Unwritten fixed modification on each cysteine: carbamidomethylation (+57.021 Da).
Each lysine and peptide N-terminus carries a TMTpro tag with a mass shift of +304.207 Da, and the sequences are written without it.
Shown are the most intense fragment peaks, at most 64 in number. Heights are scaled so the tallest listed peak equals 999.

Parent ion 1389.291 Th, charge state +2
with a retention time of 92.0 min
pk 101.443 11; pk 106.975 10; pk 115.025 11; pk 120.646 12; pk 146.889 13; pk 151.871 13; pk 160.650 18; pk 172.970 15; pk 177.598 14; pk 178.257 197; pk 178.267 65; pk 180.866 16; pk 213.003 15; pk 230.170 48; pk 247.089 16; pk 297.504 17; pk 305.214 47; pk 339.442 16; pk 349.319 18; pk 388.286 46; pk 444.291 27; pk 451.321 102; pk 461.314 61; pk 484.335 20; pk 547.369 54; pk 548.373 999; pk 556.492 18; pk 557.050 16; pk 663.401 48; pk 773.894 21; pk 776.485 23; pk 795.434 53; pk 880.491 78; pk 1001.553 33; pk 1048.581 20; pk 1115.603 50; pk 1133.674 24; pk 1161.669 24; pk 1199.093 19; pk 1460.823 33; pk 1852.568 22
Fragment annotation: 451.321 y1+ | 548.373 y2+ | 663.401 y3+ | 776.485 y4+ | 461.314 b1+ | 1048.581 b6+ | 1161.669 b7+ | 1460.823 b10+ | 795.434 b11++ | 880.491 b13++ | 1001.553 b15++ | 1115.603 b17++ | 1133.674 a7+ | 305.214 intact tag
Best candidate: RPFTQNLGLEELGIELDPK (99%)
Modified residues: only the fixed ones
Cleavages seen: 10 of 18
Protein's organism: Mus musculus
Observed mass: 2776.567 Da
Residues whose order the peaks leave open: P2-N6, G8-E10, L12-G13, I14-E15

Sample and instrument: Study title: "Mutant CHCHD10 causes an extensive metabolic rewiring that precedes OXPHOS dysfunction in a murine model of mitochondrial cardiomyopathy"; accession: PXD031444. The sample originates from Mus musculus. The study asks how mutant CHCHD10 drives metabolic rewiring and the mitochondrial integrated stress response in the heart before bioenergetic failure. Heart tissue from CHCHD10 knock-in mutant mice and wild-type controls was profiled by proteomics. Sample details: material: heart. Enzyme: trypsin. Setup: Orbitrap Fusion Lumos, HCD.